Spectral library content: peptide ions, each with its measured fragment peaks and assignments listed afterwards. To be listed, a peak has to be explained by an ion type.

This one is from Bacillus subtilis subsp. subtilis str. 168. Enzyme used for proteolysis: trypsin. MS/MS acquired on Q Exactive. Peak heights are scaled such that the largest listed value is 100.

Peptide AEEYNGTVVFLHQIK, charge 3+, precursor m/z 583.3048
102.06 <55> (imm. E)
110.07 <15> (imm. H)
120.08 <36> (imm. F)
129.10 <31> (y1-H2O+)
130.09 <17> (y1-NH3+)
136.08 <72> (imm. Y)
147.11 <33> (y1+)
173.09 <100> (a2+)
173.13 <53> (internal TV-CO)
201.09 <70> (b2+)
201.12 <26> (internal TV)
379.21 <13> (internal LHQ)
388.25 <13> (y3+)
525.32 <12> (y4+)
638.40 <11> (y5+)
785.46 <36> (y6+)
884.53 <26> (y7+)
983.60 <14> (y8+)
Confidence in the match: 0.99

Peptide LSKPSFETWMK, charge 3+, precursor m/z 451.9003
102.06 <6> (imm. E)
104.05 <3> (imm. M)
120.08 <26> (imm. F)
129.10 <100> (y1-H2O+)
130.09 <11> (y1-NH3+)
147.11 <14> (y1+)
157.10 <4> (internal PS-CO)
159.09 <13> (imm. W)
173.13 <22> (a2+)
185.09 <5> (internal PS)
198.12 <6> (internal SK-H2O)
201.12 <8> (b2+)
216.13 <15> (internal SK)
260.14 <4> (y2-H2O+)
278.15 <11> (y2+)
288.14 <5> (internal TW)
461.20 <4> (internal PSFE)
464.23 <5> (y3+)
562.25 <2> (internal PSFET)
565.28 <8> (y4+)
676.31 <3> (y5-H2O+)
694.32 <3> (y5+)
748.33 <3> (internal PSFETW)
841.39 <5> (y6+)
928.41 <5> (y7+)
1007.46 <3> (y8-H2O+)
1025.48 <40> (y8+)
Confidence in the match: 0.99